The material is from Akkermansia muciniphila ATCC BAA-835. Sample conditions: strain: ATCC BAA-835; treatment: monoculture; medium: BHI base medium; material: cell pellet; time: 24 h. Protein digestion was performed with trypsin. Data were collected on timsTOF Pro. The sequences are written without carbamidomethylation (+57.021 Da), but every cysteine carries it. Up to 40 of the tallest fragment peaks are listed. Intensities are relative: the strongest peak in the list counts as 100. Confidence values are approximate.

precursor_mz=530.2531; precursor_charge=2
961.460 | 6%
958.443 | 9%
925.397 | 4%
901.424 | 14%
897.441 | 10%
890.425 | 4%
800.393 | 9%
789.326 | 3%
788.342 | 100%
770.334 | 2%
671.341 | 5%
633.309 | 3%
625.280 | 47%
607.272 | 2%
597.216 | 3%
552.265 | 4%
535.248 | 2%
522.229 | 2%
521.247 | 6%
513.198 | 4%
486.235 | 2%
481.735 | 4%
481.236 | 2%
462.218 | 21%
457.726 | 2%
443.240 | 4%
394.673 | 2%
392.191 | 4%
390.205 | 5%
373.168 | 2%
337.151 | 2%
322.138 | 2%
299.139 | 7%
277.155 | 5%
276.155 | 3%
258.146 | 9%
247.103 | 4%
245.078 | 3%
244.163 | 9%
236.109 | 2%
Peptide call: TGIYYADEK
Probability: 99%
Runners-up: n/a
Elemental formula: C48H70N10O17
Mass error: -0.4 ppm
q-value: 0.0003
From protein: Multifunctional fusion protein (msrB, B2UQK3)
Taxon: Akkermansia muciniphila
Residues whose order the peaks leave open: A6-D7, E8-K9
Fragment ions: a3 at 244.163; int DE at 245.078; y2-H2O at 258.146; y2 at 276.155; int IY at 277.155; y3-H2O at 373.168; y6++ at 394.673; y4 at 462.218; int YYAD at 513.198; prec-H2O++ at 521.247; y5-H2O at 607.272; y5 at 625.280; y6-H2O at 770.334; y6 at 788.342; y7 at 901.424; y8 at 958.443